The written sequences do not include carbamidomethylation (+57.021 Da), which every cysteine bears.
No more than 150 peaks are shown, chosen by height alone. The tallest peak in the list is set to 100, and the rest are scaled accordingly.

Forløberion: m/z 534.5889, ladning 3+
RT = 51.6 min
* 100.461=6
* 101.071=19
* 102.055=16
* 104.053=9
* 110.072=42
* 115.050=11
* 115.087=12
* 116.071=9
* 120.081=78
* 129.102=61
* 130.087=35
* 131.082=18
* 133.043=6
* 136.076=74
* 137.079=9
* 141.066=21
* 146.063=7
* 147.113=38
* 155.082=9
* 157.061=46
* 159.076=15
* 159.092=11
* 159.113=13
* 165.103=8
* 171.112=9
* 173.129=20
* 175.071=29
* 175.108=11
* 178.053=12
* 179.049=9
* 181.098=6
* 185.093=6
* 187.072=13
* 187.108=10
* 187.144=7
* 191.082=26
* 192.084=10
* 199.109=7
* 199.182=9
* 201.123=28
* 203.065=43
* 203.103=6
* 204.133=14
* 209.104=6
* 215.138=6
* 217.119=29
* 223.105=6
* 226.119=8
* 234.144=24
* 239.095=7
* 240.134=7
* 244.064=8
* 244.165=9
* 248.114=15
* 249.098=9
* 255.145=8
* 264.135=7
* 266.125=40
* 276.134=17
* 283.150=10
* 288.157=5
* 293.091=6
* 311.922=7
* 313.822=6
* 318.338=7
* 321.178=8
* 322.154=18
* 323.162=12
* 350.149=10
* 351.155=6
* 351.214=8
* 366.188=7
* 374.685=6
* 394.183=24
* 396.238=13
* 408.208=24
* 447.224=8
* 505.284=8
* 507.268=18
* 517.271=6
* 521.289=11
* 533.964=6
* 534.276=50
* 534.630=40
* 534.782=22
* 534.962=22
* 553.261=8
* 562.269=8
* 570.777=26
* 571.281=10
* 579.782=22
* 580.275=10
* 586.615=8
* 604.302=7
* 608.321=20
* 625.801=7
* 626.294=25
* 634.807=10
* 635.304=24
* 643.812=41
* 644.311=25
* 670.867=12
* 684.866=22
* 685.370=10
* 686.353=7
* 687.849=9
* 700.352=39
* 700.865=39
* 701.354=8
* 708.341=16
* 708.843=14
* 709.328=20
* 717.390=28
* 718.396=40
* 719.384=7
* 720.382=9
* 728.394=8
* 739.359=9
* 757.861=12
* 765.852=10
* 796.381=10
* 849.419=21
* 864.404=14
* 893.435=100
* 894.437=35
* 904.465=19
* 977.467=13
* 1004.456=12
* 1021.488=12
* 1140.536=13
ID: SDIGAHQPGMSLSSSK, probability 0.99
Modifications: none
Formula: C65H108N20O25S
Precursor mass error: -4.1 ppm
Intensity explained: 40%
Backbone bonds with an ion: 14 of 15
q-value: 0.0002
Taxon: Homo sapiens
Stretches of unproven order: G4-A5
Peak annotations: 101.071 Q immonium | 104.053 M immonium | 110.072 H immonium | 129.102 y1-H2O | 130.087 y1-NH3 | 147.113 y1 | 175.071 a2 | 203.065 b2 | 217.119 y2-NH3 | 234.144 y2 | 266.125 internal-GAH | 288.157 a3 | 321.178 y3 | 394.183 internal-GAHQ | 408.208 y4 | 447.224 y9²⁺ | 521.289 y5 | 570.777 y11-H2O²⁺ | 571.281 y11-H2O²⁺ 13C | 579.782 y11²⁺ | 608.321 y6 | 634.807 y13-H2O²⁺ | 635.304 y13-NH3²⁺ | 643.812 y13²⁺ | 644.311 y13²⁺ 13C | 700.352 y14²⁺ | 709.328 b7 | 739.359 y7 | 757.861 y15²⁺ | 796.381 y8 | 893.435 y9 | 894.437 y9 13C | 1004.456 y10-NH3 | 1021.488 y10 | 1140.536 y11-H2O

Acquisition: Taxon: Homo sapiens. Recorded for this sample: material: brain; extract: sarkosyl-insoluble fraction; method: label-free LC-MS/MS, Q Exactive Plus. Digestion of the proteins employed trypsin. The method of fragmentation was HCD.